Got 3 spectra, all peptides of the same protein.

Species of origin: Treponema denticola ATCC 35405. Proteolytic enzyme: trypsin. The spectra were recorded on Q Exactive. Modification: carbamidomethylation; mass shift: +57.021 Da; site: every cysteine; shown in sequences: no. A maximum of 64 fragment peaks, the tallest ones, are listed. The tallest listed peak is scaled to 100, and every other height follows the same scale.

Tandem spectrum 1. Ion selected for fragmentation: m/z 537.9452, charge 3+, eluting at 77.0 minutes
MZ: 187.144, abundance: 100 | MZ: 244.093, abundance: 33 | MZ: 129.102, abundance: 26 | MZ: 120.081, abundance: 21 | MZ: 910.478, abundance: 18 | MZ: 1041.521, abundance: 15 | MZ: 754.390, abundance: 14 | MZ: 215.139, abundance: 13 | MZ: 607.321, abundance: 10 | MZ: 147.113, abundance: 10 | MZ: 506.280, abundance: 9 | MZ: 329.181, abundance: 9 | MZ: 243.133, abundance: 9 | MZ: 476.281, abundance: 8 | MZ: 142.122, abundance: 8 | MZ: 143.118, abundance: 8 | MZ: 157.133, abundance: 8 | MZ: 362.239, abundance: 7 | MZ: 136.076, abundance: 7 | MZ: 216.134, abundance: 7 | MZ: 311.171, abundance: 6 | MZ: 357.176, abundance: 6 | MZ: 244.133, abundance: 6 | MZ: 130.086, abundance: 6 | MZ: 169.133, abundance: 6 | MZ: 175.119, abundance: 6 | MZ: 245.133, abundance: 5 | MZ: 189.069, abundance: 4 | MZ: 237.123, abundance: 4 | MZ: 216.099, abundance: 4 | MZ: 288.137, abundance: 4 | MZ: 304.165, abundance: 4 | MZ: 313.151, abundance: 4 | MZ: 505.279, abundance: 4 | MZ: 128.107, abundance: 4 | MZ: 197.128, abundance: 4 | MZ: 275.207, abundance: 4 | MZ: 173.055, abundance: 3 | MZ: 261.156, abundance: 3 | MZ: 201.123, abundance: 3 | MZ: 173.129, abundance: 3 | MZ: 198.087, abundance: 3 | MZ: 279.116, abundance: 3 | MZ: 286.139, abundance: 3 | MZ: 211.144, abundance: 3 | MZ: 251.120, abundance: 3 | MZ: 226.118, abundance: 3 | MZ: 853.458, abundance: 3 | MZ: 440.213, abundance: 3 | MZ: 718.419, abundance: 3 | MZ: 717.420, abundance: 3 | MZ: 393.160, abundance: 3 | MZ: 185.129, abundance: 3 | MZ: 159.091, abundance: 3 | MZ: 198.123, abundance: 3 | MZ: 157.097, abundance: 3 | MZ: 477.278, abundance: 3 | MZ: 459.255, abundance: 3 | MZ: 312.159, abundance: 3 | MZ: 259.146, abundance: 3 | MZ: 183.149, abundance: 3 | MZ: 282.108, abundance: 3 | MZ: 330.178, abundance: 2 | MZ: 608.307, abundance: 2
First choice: TIGDAIMGVFMNSKK
Assignment confidence: very strong, 99%
Explained peaks:
120.081 → imm(F)
129.102 → y(1)-H2O
130.086 → y(1)-NH3
147.113 → y(1)
157.097 → int(GV)
157.133 → int(AI-CO)
173.055 → int(GD)
185.129 → int(AI)
187.144 → a(2)
189.069 → int(MG)
197.128 → b(2)-H2O
198.123 → int(SK-H2O)
215.139 → b(2)
216.134 → int(SK)
244.093 → int(GDA)
245.133 → int(IM)
251.120 → int(FM-CO)
275.207 → y(2)
279.116 → int(FM)
286.139 → int(IGD)
288.137 → int(MGV)
304.165 → y(5)^2+
330.178 → int(NSK)
357.176 → int(IGDA)
362.239 → y(3)
393.160 → int(FMN)
440.213 → b(5)-H2O
459.255 → y(4)-NH3
476.281 → y(4)
607.321 → y(5)
754.390 → y(6)
853.458 → y(7)
910.478 → y(8)
1041.521 → y(9)

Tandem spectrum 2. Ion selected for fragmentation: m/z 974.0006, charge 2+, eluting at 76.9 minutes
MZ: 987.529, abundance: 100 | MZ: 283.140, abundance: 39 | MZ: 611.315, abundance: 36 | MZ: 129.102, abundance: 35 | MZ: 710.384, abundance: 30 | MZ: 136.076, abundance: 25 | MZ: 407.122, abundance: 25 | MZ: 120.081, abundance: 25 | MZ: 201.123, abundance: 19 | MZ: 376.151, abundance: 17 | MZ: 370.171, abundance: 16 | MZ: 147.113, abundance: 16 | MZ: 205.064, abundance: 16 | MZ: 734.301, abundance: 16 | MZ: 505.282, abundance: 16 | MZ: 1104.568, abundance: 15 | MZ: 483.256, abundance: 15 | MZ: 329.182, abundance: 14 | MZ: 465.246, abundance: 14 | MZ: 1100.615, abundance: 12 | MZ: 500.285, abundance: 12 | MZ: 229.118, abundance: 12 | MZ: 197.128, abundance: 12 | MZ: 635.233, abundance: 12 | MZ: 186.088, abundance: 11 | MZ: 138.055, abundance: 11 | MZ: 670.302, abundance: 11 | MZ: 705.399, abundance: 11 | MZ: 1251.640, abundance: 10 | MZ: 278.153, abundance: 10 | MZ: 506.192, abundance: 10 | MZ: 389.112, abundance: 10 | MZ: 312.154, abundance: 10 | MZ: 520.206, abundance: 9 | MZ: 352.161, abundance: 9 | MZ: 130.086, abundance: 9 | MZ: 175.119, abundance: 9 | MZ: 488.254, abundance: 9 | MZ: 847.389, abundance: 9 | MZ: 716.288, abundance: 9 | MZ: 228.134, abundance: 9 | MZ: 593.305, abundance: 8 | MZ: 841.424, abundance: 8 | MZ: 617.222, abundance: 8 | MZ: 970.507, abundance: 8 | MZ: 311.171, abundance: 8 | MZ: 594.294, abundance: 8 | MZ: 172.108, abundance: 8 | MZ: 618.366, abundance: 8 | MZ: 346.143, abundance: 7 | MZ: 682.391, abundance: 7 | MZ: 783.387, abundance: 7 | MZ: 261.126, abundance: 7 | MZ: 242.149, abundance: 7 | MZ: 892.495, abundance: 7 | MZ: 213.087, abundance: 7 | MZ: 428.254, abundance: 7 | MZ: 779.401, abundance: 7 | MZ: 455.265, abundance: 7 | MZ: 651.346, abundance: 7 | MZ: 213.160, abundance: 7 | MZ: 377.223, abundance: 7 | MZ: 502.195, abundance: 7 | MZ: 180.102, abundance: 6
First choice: DLM[Oxidation]GSDVLIPGQSLQVMK
Assignment confidence: very strong, 99%
Explained peaks:
129.102 → y(1)-H2O
130.086 → y(1)-NH3
147.113 → y(1)
201.123 → a(2)
229.118 → b(2)
261.126 → y(2)-NH3
278.153 → y(2)
283.140 → int(PGQ)
311.171 → int(QSL-H2O)
312.154 → b(3)-CH4SO
329.182 → int(QSL)
370.171 → int(PGQS)
376.151 → b(3)
377.223 → y(3)
407.122 → int(M[Oxidation]GSD)
483.256 → int(PGQSL)
488.254 → y(4)-NH3
502.195 → b(5)-H2O
505.282 → y(4)
520.206 → b(5)
611.315 → int(PGQSLQ)
617.222 → b(6)-H2O
618.366 → y(5)
635.233 → b(6)
670.302 → b(7)-CH4SO
705.399 → y(6)
716.288 → b(7)-H2O
734.301 → b(7)
783.387 → b(8)-CH4SO
847.389 → b(8)
970.507 → y(9)-NH3
987.529 → y(9)
1100.615 → y(10)

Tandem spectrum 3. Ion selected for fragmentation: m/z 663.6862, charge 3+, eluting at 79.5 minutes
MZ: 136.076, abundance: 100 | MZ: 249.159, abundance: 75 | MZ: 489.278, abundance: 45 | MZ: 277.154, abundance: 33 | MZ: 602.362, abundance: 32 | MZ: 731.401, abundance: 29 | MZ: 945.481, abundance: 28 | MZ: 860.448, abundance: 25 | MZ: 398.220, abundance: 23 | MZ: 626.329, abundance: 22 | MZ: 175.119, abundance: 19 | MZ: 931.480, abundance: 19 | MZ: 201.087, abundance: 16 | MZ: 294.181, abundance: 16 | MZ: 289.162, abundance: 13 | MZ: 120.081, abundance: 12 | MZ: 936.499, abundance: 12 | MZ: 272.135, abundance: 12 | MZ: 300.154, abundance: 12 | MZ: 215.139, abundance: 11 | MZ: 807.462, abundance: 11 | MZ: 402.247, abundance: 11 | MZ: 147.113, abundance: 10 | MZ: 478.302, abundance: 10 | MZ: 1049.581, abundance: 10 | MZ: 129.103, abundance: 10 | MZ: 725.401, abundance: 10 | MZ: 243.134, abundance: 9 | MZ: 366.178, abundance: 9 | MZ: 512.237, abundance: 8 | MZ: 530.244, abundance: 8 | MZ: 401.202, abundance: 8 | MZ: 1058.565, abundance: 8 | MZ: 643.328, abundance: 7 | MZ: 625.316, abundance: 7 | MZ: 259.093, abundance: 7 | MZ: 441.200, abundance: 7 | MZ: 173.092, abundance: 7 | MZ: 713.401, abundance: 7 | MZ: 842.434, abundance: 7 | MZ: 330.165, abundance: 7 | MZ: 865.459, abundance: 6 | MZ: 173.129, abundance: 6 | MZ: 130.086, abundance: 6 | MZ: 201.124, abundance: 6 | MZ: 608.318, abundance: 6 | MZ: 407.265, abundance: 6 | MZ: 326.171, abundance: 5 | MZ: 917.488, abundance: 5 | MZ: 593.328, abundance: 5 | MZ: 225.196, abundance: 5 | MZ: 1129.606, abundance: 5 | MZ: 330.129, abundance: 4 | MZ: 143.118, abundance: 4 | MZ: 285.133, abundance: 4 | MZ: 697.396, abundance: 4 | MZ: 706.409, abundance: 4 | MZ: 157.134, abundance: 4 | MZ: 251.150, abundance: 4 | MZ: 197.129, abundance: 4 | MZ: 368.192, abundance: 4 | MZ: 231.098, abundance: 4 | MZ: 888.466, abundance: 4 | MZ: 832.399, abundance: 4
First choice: LFHIDVYGLAEELSLNR
Assignment confidence: very strong, 99%
Explained peaks:
120.081 → imm(F)
136.076 → imm(Y)
173.092 → int(AE-CO)
173.129 → int(LS-CO)
175.119 → y(1)
201.087 → int(AE)
201.124 → int(LS)
215.139 → int(EL-CO)
231.098 → int(EE-CO)
243.134 → int(EL)
251.150 → int(HI)
259.093 → int(EE)
272.135 → y(2)-NH3
285.133 → int(FH)
289.162 → y(2)
330.129 → int(AEE)
330.165 → int(ELS)
366.178 → int(HID)
398.220 → b(3)
402.247 → y(3)
489.278 → y(4)
602.362 → y(5)
608.318 → b(5)-H2O
626.329 → b(5)
713.401 → y(6)-H2O
725.401 → b(6)
731.401 → y(6)
842.434 → y(7)-H2O
860.448 → y(7)
888.466 → b(7)
917.488 → a(8)
931.480 → y(8)
945.481 → b(8)
1058.565 → b(9)
1129.606 → b(10)

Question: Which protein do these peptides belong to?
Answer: Adenylate/guanylate cyclase catalytic domain protein (TDE_0205, Q73R86).

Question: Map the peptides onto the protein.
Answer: LFHIDVYGLAEELSLNR (29-45), DLMGSDVLIPGQSLQVMK (162-179), TIGDAIMGVFMNSKK (227-241).

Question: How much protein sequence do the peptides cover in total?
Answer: 14% of the sequence (50 out of 354 residues).